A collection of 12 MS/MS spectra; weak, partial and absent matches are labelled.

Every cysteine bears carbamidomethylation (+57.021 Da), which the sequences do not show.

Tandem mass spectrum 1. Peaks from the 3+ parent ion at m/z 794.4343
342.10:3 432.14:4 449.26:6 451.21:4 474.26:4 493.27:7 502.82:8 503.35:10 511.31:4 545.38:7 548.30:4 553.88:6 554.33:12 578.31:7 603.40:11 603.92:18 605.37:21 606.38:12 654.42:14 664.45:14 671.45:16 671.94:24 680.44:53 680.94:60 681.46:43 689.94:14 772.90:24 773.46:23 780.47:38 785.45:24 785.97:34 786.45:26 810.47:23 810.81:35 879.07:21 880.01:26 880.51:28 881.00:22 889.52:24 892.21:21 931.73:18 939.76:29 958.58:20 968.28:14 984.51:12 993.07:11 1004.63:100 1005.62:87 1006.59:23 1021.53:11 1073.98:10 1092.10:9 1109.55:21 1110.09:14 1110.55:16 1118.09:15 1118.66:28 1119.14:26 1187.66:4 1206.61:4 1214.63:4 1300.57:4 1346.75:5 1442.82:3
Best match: HWPSLTASLLVTAPSGVSPYGIK
Confidence in the match: highly likely, 90%
Molecular formula: C111H173N27O31 | Explained intensity: 24% | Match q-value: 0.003 | Measured neutral mass: 2380.281 Da | Residues the ladder does not order: H1-S8, V11-A13, P14-V17, S18-I22
Annotation: 1004.63 is y10; 680.44 is b13-H2O++; 785.97 is y16-H2O++; 880.51 is b8; 889.52 is y9-H2O; 1118.09 is b22++; 664.45 is y6; 603.40 is b11++ or b5-H2O; 502.82 is y10++; 553.88 is b10++; 1187.66 is b11-H2O

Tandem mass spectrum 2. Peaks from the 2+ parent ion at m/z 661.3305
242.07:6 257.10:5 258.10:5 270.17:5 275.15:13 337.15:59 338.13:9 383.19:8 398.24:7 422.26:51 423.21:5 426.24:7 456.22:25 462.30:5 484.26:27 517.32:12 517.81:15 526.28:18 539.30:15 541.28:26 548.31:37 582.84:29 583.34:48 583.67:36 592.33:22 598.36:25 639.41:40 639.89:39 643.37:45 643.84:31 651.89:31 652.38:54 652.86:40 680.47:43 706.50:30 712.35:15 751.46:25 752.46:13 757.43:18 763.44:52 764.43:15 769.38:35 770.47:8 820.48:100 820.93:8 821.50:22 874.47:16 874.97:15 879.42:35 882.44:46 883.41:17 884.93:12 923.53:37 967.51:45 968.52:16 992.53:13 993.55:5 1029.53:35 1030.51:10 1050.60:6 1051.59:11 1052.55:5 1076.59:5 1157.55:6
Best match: EPQFGGGGGLFQK
Confidence in the match: almost certain, 99%
Molecular formula: C60H88N16O18 | Explained intensity: 48% | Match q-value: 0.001 | Measured neutral mass: 1320.646 Da | Residues the ladder does not order: E1-P2, G9-L10, Q12-K13
Annotation: 820.48 is y9; 337.15 is b3-H2O; 652.38 is prec-H2O++; 763.44 is y8; 422.26 is y3; 882.44 is b10-H2O; 967.51 is y10; 548.31 is y11++; 1029.53 is b11-H2O; 769.38 is b9-H2O; 706.50 is y7; 484.26 is b4-H2O; 541.28 is b5-H2O; 598.36 is b6-H2O; 592.33 is y5; 968.52 is y10 isotope; 712.35 is b8-H2O; 764.43 is y8 isotope; 275.15 is y2; 517.32 is y4-H2O; 1157.55 is b12-H2O; 423.21 is y3 isotope; 257.10 is y2-H2O

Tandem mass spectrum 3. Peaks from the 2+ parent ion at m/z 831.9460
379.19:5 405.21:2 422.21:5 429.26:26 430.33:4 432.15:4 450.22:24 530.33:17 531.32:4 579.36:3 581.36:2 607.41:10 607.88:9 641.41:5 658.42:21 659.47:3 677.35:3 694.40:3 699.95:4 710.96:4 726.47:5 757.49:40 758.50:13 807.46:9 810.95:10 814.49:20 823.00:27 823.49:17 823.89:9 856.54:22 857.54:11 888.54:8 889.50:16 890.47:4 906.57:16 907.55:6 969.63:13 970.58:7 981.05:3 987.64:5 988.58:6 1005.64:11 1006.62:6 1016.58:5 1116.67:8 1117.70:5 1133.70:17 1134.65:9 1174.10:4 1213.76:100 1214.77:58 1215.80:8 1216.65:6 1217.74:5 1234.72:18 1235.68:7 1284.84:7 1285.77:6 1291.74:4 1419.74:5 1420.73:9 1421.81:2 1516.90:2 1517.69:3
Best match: YTNAPFLVVQTPGQK
Confidence in the match: almost certain, 99%
Molecular formula: C77H119N19O22 | Explained intensity: 81% | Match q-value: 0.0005 | Measured neutral mass: 1661.877 Da | Residues the ladder does not order: Y1-T2, P12-Q14
Annotation: 1213.76 is y11; 1214.77 is y11 isotope; 757.49 is y7; 823.00 is prec-H2O++; 429.26 is y4; 450.22 is b4; 856.54 is y8; 658.42 is y6; 1234.72 is b11; 530.33 is y5 or b5-NH3; 1133.70 is b10; 906.57 is b8; 889.50 is b8-NH3; 969.63 is y9; 758.50 is y7 isotope; 857.54 is y8 isotope; 1005.64 is b9; 607.41 is y11++; 807.46 is b7; 1134.65 is b10 isotope; 888.54 is b8-H2O; 1116.67 is y10; 1284.84 is y12; 1235.68 is b11 isotope; 970.58 is y9 isotope; 907.55 is b8 isotope; 1285.77 is y12 isotope; 988.58 is b9-NH3; 1006.62 is b9 isotope; 1117.70 is y10 isotope; 379.19 is b3; 422.21 is a4; 987.64 is b9-H2O; 641.41 is y6-NH3; 890.47 is b8-NH3 isotope; 699.95 is y13++; 432.15 is b4-H2O; 430.33 is y4 isotope; 659.47 is y6 isotope; 694.40 is b6; 677.35 is b6-NH3; 1516.90 is b14

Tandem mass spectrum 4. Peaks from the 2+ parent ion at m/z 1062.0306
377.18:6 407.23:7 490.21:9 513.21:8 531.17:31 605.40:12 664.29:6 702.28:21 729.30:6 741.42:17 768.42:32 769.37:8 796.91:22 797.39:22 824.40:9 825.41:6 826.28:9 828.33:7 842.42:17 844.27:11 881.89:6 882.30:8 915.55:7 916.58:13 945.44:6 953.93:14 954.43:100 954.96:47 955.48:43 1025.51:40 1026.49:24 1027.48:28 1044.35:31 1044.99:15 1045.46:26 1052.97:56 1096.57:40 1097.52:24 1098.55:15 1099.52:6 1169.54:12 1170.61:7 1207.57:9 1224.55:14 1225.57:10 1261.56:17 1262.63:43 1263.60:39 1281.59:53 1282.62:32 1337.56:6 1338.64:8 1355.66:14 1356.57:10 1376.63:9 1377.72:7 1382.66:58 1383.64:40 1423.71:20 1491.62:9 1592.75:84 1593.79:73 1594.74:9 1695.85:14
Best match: LTNSDPITGQAAWYDLMVK
Confidence in the match: almost certain, 99%
Molecular formula: C95H147N23O30S | Explained intensity: 70% | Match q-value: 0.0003 | Measured neutral mass: 2122.047 Da | Residues the ladder does not order: L1-T2, N3-D5, P6-I7, M17-K19
Annotation: 954.43 is y7; 1592.75 is y14; 1593.79 is y14 isotope; 1382.66 is y12; 1052.97 is prec-H2O++; 1281.59 is y11; 954.96 is y17++; 1383.64 is y12 isotope; 1025.51 is y8; 1096.57 is y9; 1282.62 is y11 isotope; 768.42 is y6; 531.17 is b5; 1027.48 is b10; 1097.52 is y9 isotope; 1026.49 is y8 isotope; 797.39 is y14++; 842.42 is b8; 741.42 is b7; 1098.55 is b11; 1224.55 is y10; 1355.66 is b13; 605.40 is y5; 1169.54 is b12; 1356.57 is b13 isotope; 1225.57 is y10 isotope; 490.21 is y4; 1207.57 is y10-NH3; 824.40 is b8-H2O; 1338.64 is b13-NH3; 513.21 is b5-H2O; 769.37 is y6 isotope; 882.30 is b9-NH3; 1170.61 is b12 isotope; 1099.52 is b11 isotope; 1337.56 is b13-H2O; 377.18 is y3

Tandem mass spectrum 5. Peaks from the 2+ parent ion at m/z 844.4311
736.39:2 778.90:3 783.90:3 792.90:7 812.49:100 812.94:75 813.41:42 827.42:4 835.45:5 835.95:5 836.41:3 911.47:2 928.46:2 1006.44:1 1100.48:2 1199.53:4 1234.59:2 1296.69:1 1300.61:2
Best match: GRNPATGQEIM(ox)IAASR
Confidence in the match: about even, 60%
Measured neutral mass: 1686.848 Da
Annotation: 835.45 is prec-H2O++; 911.47 is b9

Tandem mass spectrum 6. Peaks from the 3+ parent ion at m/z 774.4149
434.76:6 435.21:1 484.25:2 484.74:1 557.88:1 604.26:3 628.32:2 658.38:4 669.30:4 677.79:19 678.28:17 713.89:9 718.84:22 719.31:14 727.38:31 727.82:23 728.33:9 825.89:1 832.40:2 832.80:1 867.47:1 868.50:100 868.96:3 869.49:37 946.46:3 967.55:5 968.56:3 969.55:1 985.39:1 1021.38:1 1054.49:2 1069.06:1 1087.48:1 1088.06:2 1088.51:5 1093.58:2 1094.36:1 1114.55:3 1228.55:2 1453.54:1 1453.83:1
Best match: GGNAPHFIEAVNFVPLPESVVK
Confidence in the match: highly likely, 90%
Molecular formula: C108H165N27O30 | Explained intensity: 56% | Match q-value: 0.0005 | Measured neutral mass: 2320.223 Da | Residues the ladder does not order: G1-V11, P15-L16, P17-V21
Annotation: 868.50 is y8; 727.38 is b14++; 677.79 is b13++; 719.31 is b14-NH3++; 434.76 is y8++; 1088.51 is b21++; 967.55 is y9; 658.38 is y6; 1114.55 is y10; 968.56 is y9 isotope; 604.26 is b12++; 1093.58 is b11

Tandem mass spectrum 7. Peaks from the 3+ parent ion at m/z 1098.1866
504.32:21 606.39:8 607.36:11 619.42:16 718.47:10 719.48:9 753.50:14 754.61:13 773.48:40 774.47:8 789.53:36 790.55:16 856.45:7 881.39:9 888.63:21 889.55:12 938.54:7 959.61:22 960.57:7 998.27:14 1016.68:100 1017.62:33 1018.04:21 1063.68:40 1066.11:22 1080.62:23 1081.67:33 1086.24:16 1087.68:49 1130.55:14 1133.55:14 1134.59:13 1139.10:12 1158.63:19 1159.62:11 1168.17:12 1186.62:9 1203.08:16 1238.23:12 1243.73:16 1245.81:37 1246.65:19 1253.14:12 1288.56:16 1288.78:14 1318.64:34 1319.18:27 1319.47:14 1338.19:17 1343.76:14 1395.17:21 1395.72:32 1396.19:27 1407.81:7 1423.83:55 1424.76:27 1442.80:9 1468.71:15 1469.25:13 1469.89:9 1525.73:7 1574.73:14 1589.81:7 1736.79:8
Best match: DQGPGSESSYAPHFMDDLLSAAGAVAVDFPLK
Confidence in the match: highly likely, 90%
Molecular formula: C146H218N36O49S | Explained intensity: 43% | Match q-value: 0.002 | Measured neutral mass: 3291.538 Da | Residues the ladder does not order: D1-Q2, P4-L19, S20-A21, P30-K32
Annotation: 1016.68 is y10; 1087.68 is y11; 1245.81 is y13; 789.53 is y7; 1017.62 is y10 isotope; 959.61 is y9; 504.32 is y4; 888.63 is y8; 1395.17 is b28++; 1246.65 is y13 isotope; 1243.73 is b25-H2O++; 1203.08 is b24++; 619.42 is y5; 1288.56 is b26++; 790.55 is y7 isotope; 1468.71 is b29++; 1574.73 is b15-NH3; 998.27 is y29+++; 889.55 is y8 isotope; 1139.10 is b22++; 718.47 is y6; 960.57 is y9 isotope; 1525.73 is y30++

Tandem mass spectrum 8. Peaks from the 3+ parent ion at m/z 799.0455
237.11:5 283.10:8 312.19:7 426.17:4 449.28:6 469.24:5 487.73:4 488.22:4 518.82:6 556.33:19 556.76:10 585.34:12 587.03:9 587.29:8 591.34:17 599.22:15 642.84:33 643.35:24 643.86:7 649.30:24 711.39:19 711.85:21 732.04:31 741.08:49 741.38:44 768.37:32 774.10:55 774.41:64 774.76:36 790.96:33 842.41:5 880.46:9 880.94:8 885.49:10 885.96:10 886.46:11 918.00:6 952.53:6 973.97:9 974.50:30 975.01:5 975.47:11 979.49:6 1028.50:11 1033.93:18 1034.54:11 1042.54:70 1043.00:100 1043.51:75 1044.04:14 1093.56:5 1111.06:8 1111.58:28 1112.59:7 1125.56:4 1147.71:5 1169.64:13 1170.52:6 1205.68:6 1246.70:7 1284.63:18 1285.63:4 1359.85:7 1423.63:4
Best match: YFDTVSGKRDDHPEWLHHVG
Confidence in the match: highly likely, 90%
Molecular formula: C108H151N31O32 | Explained intensity: 37% | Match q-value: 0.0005 | Measured neutral mass: 2394.115 Da | Residues the ladder does not order: Y1-D3, T4-V5, S6-D10, P13-L16
Annotation: 1042.54 is b17++; 774.41 is b19+++; 741.38 is b18+++; 642.84 is b11++; 974.50 is y8; 1111.58 is y9; 711.39 is b12++; 1284.63 is b11; 1169.64 is b10; 585.34 is b10++; 556.76 is y9++; 885.49 is y15++; 973.97 is b16++; 880.46 is b8-H2O; 1111.06 is b18++; 283.10 is a2; 1112.59 is y9 isotope; 312.19 is y3; 449.28 is y4; 1170.52 is b10 isotope; 1093.56 is y9-H2O; 1285.63 is b11 isotope; 487.73 is y8++; 426.17 is b3

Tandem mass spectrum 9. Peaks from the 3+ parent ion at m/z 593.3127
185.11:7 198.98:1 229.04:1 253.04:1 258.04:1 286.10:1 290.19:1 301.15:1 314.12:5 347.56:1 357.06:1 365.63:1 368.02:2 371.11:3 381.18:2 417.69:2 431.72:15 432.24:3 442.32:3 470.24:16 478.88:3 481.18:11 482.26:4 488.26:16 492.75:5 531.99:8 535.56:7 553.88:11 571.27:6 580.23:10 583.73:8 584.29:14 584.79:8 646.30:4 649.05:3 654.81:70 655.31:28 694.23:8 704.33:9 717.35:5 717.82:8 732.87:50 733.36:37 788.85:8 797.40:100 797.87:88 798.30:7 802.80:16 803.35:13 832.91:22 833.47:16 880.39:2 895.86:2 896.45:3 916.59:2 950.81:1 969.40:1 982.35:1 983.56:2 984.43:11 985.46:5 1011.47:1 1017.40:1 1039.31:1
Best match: LAEGVEGFLPAREYAR
Confidence in the match: almost certain, 99%
Molecular formula: C80H124N22O24 | Explained intensity: 51% | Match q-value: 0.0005 | Measured neutral mass: 1776.916 Da | Residues the ladder does not order: E6-F8, P10-A11, R12-A15
Annotation: 797.40 is y14++; 654.81 is y11++; 732.87 is y13++; 832.91 is y15++; 470.24 is b5; 802.80 is b15++; 488.26 is y8++; 431.72 is y7++; 803.35 is b8; 704.33 is y12++; 694.23 is y5; 185.11 is b2; 571.27 is a6; 314.12 is b3; 442.32 is a5; 371.11 is b4

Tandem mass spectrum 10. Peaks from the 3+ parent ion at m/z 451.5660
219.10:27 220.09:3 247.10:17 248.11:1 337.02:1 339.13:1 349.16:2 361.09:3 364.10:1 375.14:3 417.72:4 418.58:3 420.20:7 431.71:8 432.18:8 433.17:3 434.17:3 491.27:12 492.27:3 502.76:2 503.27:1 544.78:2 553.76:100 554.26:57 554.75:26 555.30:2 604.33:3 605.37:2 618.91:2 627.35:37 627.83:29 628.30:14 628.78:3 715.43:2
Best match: VFGRCELAAAMK
Confidence in the match: almost certain, 99%
Molecular formula: C58H97N17O16S2 | Explained intensity: 57% | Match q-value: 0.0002 | Measured neutral mass: 1351.676 Da | Residues the ladder does not order: G3-E6, A10-K12
Annotation: 553.76 is y10++; 627.35 is y11++; 219.10 is a2; 247.10 is b2; 491.27 is y5; 431.71 is b7++; 420.20 is y4; 492.27 is y5 isotope; 604.33 is y6; 375.14 is b6++; 349.16 is y3; 502.76 is b9++; 544.78 is y10-H2O++

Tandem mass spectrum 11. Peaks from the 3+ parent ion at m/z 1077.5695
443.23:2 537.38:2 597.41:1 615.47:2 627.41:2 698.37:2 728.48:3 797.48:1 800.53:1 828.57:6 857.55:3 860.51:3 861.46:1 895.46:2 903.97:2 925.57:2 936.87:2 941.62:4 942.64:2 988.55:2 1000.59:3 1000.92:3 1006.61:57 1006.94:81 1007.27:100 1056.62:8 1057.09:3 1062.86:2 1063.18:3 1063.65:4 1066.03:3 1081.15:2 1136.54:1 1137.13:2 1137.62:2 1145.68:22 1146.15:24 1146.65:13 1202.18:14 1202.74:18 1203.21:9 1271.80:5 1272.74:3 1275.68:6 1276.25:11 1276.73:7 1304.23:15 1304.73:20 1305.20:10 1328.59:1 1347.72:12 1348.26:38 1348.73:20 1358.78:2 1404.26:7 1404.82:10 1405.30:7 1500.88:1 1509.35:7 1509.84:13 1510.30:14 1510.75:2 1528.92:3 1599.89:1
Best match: NVPLISGFIEPDVFAMAGTPAEIYNPALKR
Confidence in the match: highly likely, 90%
Molecular formula: C149H232N36O42S | Explained intensity: 30% | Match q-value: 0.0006 | Measured neutral mass: 3229.687 Da | Residues the ladder does not order: N1-V2, P3-L4, P11-V13, F14-A15, M16-T19, P20-R30
Annotation: 1006.94 is y28+++; 1145.68 is y21++; 1304.23 is y24++; 1202.18 is y22++; 1347.72 is y25++; 1509.35 is y28++; 1404.26 is y26++; 1275.68 is y23++; 828.57 is b8; 1271.80 is y11; 941.62 is b9; 1272.74 is y11 isotope; 925.57 is y17++; 1081.15 is y20++; 942.64 is b9 isotope; 537.38 is b5; 1599.89 is b15

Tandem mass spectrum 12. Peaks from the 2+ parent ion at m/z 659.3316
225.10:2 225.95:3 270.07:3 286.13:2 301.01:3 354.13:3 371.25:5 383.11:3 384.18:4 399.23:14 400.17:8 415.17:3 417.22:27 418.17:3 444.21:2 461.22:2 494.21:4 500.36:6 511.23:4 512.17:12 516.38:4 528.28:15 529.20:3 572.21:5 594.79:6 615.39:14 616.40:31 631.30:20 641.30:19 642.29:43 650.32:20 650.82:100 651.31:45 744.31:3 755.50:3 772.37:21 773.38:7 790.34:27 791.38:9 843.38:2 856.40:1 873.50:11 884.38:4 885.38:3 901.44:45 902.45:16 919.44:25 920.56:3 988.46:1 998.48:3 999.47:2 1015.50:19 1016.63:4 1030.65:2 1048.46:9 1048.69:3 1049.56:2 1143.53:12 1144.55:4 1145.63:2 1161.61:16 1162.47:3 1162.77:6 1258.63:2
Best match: RIEEMLENQR
Confidence in the match: almost certain, 99%
Molecular formula: C53H92N18O19S | Explained intensity: 65% | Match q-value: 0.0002 | Measured neutral mass: 1316.649 Da | Residues the ladder does not order: M5-L6
Annotation: 901.44 is b7; 651.31 is prec-NH3++; 642.29 is b5-NH3 or y5-NH3; 417.22 is y3; 790.34 is y6; 919.44 is y7; 772.37 is b6; 650.32 is prec-H2O++; 631.30 is a5; 1015.50 is b8; 641.30 is b5-H2O or y5-H2O; 902.45 is b7 isotope; 1161.61 is y9; 528.28 is b4; 399.23 is b3; 1143.53 is b9; 873.50 is a7; 1048.46 is y8; 791.38 is y6 isotope; 500.36 is a4; 371.25 is a3; 511.23 is b4-NH3; 884.38 is b7-NH3; 1016.63 is b8 isotope; 418.17 is y3 isotope; 755.50 is b6-NH3; 1162.47 is y9 isotope; 920.56 is y7 isotope; 885.38 is b7-NH3 isotope; 270.07 is b2; 998.48 is b8-NH3; 286.13 is y2-NH3

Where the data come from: Organism(s): Acidithiobacillus caldus. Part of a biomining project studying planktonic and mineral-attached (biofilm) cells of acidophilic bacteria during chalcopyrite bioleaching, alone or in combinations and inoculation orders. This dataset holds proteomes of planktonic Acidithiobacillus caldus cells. The peptides come from proteins digested with trypsin. The instrument in this experiment was LTQ Orbitrap Elite. Fragment tolerance: 0.5 m/z.